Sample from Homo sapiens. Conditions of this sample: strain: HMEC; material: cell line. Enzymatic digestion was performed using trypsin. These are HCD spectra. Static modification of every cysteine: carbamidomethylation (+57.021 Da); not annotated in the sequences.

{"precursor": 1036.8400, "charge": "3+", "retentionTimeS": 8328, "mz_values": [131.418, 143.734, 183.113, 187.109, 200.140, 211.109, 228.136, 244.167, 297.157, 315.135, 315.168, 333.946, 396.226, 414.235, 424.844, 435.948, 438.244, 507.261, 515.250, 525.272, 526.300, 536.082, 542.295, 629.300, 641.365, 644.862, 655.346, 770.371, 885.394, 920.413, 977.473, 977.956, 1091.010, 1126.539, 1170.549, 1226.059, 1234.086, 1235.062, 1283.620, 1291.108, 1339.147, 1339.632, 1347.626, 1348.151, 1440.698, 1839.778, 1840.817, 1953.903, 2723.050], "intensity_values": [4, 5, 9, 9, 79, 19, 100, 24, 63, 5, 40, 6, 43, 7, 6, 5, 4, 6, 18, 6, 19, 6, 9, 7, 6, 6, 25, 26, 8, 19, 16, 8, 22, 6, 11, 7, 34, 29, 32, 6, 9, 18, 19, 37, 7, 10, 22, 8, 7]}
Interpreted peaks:
244.17 → y2
526.30 → y5
655.35 → y6
770.37 → y7
885.39 → y8
1170.55 → y10
920.41 → y17++
1234.09 → y23++
1283.62 → y24++
1347.63 → y25++
1440.70 → y27++
228.14 → b2
315.17 → b3
414.24 → b4
542.30 → b5
641.37 → b6
1339.15 → y25-NH3++
211.11 → b2-NH3
297.16 → b3-H2O
396.23 → b4-H2O
525.27 → b5-NH3
200.14 → a2
187.11 → internal SV
Suggested sequence: NLSVQVSEANLIGTGTSEHWVDDEGPQPK as its M+1 isotope
How sure: 0.90
Runners-up: nothing close
Modified residues: none | Elemental formula: C133H207N37O49 | Protein's organism: Homo sapiens | Precursor neutral mass: 3107.498 Da (M+1 peak)